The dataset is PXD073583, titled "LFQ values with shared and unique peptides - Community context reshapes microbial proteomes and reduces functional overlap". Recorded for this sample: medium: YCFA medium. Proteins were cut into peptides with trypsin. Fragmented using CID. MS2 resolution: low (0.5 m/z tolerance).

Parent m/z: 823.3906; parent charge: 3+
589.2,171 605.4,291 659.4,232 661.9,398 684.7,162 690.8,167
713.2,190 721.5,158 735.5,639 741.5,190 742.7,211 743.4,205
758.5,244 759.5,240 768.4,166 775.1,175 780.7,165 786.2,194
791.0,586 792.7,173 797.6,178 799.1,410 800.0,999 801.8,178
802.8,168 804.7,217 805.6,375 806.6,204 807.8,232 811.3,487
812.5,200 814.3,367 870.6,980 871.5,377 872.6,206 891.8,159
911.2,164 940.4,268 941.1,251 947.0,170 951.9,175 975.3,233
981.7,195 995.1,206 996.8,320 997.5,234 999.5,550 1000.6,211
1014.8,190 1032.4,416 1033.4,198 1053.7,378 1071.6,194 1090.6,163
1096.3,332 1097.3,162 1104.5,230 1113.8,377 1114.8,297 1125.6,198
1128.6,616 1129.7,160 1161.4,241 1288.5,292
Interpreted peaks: 589.2 [y5] | 661.9 [b12-H2O++] | 735.5 [b13++] | 800.0 [b14++] | 870.6 [y8] | 871.5 [y8 isotope] | 940.4 [b8 or b17++] | 996.8 [b18++] | 999.5 [y9] | 1000.6 [y9 isotope] | 1053.7 [b19++] | 1125.6 [y20++] | 1128.6 [y10] | 1129.7 [y10 isotope] | 1161.4 [y21++ or b21++]
Likeliest peptide: M[Oxidation]ATDMDKMEASLEEPAILITDK (about even); alternatively MATDM[Oxidation]DKMEASLEEPAILITDK (less likely); alternatively MATDMDKM[Oxidation]EASLEEPAILITDK (less likely)
Observed mass: 2467.150 Da